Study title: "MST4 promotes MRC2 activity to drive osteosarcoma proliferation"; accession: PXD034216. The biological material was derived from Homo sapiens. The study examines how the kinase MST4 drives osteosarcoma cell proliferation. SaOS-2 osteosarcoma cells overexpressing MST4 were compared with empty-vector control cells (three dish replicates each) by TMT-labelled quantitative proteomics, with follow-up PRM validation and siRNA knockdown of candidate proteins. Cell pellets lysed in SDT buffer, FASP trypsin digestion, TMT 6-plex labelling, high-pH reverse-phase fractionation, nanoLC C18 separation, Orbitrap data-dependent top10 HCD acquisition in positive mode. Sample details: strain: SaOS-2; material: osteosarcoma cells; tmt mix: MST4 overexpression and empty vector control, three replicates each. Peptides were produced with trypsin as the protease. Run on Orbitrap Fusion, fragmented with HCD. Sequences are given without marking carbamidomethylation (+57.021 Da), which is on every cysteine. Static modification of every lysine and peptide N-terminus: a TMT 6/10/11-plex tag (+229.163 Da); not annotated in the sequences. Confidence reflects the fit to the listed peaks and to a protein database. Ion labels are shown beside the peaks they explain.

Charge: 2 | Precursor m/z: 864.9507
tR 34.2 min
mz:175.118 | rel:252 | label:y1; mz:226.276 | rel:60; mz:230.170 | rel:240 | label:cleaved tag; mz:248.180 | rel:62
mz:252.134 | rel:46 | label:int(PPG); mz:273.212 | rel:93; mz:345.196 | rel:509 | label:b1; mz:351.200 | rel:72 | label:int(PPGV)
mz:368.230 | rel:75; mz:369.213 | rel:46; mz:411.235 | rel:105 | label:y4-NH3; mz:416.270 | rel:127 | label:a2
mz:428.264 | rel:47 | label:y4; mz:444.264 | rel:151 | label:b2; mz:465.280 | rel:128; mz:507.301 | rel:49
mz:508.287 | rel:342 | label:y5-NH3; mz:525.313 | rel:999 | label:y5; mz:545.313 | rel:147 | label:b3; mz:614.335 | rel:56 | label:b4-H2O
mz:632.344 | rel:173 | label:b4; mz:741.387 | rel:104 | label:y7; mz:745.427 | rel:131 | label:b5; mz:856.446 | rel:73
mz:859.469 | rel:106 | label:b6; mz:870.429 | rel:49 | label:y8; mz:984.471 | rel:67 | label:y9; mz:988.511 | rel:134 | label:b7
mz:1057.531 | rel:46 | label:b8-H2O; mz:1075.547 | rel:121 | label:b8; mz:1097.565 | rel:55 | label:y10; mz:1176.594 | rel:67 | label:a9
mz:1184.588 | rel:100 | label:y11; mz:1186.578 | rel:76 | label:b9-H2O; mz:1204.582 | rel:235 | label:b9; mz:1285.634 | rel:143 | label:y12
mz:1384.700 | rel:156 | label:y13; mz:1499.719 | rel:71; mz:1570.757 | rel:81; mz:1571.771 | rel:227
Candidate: DVTSLNESEPPGVR, firm
Calculated monoisotopic mass: 1727.8893 Da
Mass error: -1.4 ppm
Share of listed intensity explained: 83%
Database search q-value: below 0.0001
From protein: StAR-related lipid transfer protein 13 (STARD13, Q9Y3M8)
Neutral mass: 1727.887 Da